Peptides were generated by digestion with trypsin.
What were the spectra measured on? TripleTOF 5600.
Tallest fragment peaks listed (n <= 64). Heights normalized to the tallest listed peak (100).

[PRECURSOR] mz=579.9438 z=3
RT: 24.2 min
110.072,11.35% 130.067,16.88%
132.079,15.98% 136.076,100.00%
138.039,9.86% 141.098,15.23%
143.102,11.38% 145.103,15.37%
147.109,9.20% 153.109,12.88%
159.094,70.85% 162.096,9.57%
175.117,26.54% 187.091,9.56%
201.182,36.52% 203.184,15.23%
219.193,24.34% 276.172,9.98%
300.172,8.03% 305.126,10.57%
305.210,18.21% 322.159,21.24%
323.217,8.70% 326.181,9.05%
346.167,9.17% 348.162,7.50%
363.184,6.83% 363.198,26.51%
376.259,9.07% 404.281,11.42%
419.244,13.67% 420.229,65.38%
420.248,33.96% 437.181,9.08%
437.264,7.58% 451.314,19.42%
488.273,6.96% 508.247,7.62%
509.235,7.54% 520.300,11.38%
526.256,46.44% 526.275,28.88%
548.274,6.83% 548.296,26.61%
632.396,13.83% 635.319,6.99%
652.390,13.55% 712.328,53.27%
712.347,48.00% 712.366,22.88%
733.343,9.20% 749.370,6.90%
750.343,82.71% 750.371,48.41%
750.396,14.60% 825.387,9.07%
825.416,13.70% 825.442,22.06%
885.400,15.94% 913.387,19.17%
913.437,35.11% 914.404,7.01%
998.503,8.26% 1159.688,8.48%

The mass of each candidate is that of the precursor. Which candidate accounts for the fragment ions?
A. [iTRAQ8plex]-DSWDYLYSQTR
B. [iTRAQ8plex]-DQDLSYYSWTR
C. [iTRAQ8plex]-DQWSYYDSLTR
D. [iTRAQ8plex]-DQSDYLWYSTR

Best fit: D

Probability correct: 99%
Fragment assignments:
y1	175.12
y2	276.17
y3	363.20
y4	526.26
y5	712.35
y6	825.42
b1	420.25
b2	548.30
b3	635.32
b4	750.37
b5	913.44
y3-NH3	346.17
y4-H2O	508.25
y4-NH3	509.24
y5-NH3++	348.16
b4-NH3	733.34
a2	520.30
internal-LW	300.17
internal-WYS	437.18
immonium Y	136.08
immonium W	159.09
whole tag	305.21